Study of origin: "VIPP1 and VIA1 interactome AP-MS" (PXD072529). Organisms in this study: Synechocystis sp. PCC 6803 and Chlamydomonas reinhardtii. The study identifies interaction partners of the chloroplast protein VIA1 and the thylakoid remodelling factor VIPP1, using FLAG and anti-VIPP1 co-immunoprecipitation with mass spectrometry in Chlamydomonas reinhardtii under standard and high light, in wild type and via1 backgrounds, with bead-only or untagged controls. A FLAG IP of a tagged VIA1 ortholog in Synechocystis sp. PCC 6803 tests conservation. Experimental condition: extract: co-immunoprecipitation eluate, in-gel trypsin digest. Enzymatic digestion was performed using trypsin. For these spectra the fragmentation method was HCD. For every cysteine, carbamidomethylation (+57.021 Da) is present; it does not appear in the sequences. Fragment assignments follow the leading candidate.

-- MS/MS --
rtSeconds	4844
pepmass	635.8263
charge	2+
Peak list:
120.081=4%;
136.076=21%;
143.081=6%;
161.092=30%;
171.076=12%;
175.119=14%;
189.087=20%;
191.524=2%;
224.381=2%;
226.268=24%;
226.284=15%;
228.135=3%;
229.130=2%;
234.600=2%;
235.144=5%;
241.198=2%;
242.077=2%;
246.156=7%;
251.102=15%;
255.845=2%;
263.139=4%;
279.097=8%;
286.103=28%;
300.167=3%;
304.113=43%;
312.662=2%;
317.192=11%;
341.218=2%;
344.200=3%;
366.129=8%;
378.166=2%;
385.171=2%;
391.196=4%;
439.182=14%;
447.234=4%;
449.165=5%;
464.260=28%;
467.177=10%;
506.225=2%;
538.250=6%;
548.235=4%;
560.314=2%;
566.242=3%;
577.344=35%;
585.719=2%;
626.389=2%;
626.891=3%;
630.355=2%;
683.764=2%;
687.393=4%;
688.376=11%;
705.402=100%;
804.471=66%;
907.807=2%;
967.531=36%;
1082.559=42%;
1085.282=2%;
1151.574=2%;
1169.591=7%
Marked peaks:
y6: 705.40
y7: 804.47
b3: 304.11
y9: 1082.56
y8: 967.53
y5: 577.34
a2: 161.09
b3-H2O: 286.10
y4: 464.26
imm(Y): 136.08
b2: 189.09
internal DY-CO: 251.10
a4: 439.18
y1: 175.12
b2-H2O: 171.08
y3: 317.19
y6-NH3: 688.38
b4: 467.18
internal DY: 279.10
internal SDY: 366.13
y10: 1169.59
y2: 246.16
internal AA: 143.08
a5: 538.25
internal YV-CO: 235.14
b4-H2O: 449.17
internal YVQ: 391.20
y4-NH3: 447.23
imm(F): 120.08
internal YV: 263.14
b5-H2O: 548.24
y3-NH3: 300.17
internal VQ: 228.14
b5: 566.24
y10-H2O: 1151.57
internal DYV: 378.17
internal DYVQ: 506.23
y2-NH3: 229.13
y5-NH3: 560.31
internal VQL: 341.22
Top hit: TSDYVQLFAAR
Est. probability: 99%
Modifications: none
Formula: C57H87N15O18
Calculated mass: 1269.6354 Da
Precursor mass error: +2.1 ppm
Explained intensity: 89%
Bond coverage: 10 of 10
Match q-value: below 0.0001
Source protein: Uncharacterized protein (CHLRE_08g360900v5, A8J493)
Organism: Chlamydomonas reinhardtii
Neutral mass: 1269.638 Da